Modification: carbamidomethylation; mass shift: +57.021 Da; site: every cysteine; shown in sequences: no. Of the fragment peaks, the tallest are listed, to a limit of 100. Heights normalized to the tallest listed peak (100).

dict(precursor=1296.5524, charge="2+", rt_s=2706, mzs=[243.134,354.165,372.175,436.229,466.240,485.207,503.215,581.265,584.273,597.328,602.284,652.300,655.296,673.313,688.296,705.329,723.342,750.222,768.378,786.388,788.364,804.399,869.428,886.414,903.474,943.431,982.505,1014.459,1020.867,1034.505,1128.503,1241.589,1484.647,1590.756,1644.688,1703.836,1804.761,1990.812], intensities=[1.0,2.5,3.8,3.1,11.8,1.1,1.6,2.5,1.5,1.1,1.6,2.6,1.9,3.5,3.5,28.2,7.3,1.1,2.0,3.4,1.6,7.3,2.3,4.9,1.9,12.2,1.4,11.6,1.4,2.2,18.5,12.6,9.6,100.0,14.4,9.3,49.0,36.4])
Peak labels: [(466.240, "y_4"), (581.265, "y_5 +D"), (652.300, "y_6 +A"), (723.342, "y_7 +A"), (886.414, "y_8 +Y"), (943.431, "y_9 +G"), (1014.459, "y_10 +A"), (1128.503, "y_11 +N"), (1241.589, "y_12 +L"), (1644.688, "y_15 +CNE"), (1990.812, "y_17 +WC"), (243.134, "b_2 +EL"), (372.175, "b_3 +E"), (503.215, "b_4 +M"), (602.284, "b_5 +V"), (788.364, "b_6 +W"), (705.329, "y_7-H2O"), (354.165, "b_3-H2O"), (485.207, "b_4-H2O"), (584.273, "b_5-H2O")]
ID: ELEMVWCCNELNAGYAADGYAR
ID confidence: 99%
Other possibilities: -
Modified residues: only the fixed ones
Theoretical neutral mass: 2591.0879 Da
Precursor mass error: +0.9 ppm
Share of listed intensity explained: 47%
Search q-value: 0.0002
Measured neutral mass: 2591.090 Da
Order not shown by the fragments: E1-L2, C8-E10, G19-R22

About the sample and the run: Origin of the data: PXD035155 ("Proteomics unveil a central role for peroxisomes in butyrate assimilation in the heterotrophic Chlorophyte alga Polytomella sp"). The sample was obtained from Polytomella sp. SAG 198.80. Conditions of this sample: strain: SAG 198.80; material: cells; medium: HBP medium with butyrate (1 gC/L); time: exponential growth phase. Protease used: trypsin. Instrument used: Q Exactive HF.